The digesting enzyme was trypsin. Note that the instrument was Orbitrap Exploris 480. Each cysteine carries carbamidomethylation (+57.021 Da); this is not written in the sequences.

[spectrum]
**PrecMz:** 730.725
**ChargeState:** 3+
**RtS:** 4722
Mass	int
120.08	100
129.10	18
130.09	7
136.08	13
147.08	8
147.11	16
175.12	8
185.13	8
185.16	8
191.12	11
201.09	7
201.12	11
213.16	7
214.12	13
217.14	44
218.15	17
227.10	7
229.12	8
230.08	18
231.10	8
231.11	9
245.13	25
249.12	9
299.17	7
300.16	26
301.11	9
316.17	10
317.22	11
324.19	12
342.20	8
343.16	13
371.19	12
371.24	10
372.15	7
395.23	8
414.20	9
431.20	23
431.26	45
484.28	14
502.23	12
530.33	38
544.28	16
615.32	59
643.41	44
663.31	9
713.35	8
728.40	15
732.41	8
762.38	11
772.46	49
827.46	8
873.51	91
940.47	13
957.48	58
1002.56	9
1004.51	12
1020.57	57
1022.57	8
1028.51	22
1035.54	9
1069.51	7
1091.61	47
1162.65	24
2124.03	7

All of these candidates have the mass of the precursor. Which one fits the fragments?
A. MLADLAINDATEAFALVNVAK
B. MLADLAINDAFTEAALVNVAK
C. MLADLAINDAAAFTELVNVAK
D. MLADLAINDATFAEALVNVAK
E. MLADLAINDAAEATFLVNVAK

C, MLADLAINDAAAFTELVNVAK. Series b and y, matched ions: 15 for A, 15 for B, 19 for C, 15 for D and 16 for E.

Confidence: 0.90
Labelled peaks:
immonium F: 120.08
y1-18: 129.10
y1-17: 130.09
y1: 147.11
int(LA): 185.13
int(LV-28): 185.16
y2-17: 201.12
int(LV): 213.16
int(VN): 214.12
a2: 217.14
y2: 218.15
int(DL): 229.12
int(ND): 230.08
int(TE): 231.10
int(FT-18): 231.11
b2: 245.13
int(FT): 249.12
int(AIN): 299.17
int(LAD): 300.16
int(NDA): 301.11
b3: 316.17
y3: 317.22
int(ELV-18): 324.19
int(ELV): 342.20
int(IND): 343.16
int(ADLA): 371.19
int(NDAA): 372.15
int(AIND): 414.20
b4: 431.20
y4: 431.26
y5: 530.33
b5: 544.28
b6: 615.32
y6: 643.41
b7: 728.40
y7: 772.46
y8: 873.51
b9: 957.48
y9-18: 1002.56
y9: 1020.57
b10: 1028.51
y10: 1091.61
y11: 1162.65